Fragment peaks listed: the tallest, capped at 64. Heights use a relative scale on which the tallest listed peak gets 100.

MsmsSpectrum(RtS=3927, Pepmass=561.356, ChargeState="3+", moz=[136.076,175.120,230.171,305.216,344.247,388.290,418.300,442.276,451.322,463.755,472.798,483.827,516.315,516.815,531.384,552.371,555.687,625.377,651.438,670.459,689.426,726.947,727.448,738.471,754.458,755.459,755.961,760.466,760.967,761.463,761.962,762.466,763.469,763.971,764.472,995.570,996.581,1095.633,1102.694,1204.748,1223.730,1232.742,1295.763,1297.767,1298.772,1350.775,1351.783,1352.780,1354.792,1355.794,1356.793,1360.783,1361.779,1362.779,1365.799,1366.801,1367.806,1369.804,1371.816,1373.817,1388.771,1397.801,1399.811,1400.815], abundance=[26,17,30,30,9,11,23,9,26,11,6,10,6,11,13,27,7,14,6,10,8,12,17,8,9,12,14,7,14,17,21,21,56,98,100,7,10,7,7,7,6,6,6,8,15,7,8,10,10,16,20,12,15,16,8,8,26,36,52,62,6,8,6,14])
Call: [+304.2071]-LLRQESVTK[+304.2071], good
Modifications: a TMTpro tag on the N-terminus and a TMTpro tag on K9
Formula: C62[13C]14H134N16[15N]4O21
Monoisotopic mass: 1681.0384 Da
Bonds covered: 7 of 8
Protein match: Cullin-5 (Cul5, Q9D5V5)
Position in protein: 29-37
Observed mass: 1681.046 Da
Residues whose order the peaks leave open: Q4-E5
Annotation: y1 (451.322) | y2 (552.371) | y3 (651.438) | y4 (738.471) | y6 (995.570) | b1 (418.300) | b2 (531.384) | b3++ (344.247) | b5++ (472.798) | b6++ (516.315) | b3-NH3 (670.459) | tag ion (305.216)

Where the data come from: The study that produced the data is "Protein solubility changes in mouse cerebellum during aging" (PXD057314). The biological material was derived from Mus musculus. Tissue fractions separated on short gels, in-gel trypsin digestion, TMT 18-plex labelling, pooling, basic pH RP offline fractionation, then nano C18 RP LC-MS/MS (90 min) on Orbitrap Exploris 480 in data-dependent HCD mode. Recorded for this sample: run type: fraction series; material: cerebellum; fraction: 20. Proteins were digested with trypsin. Fragmentation was carried out by HCD, with Orbitrap Exploris 480 as the instrument.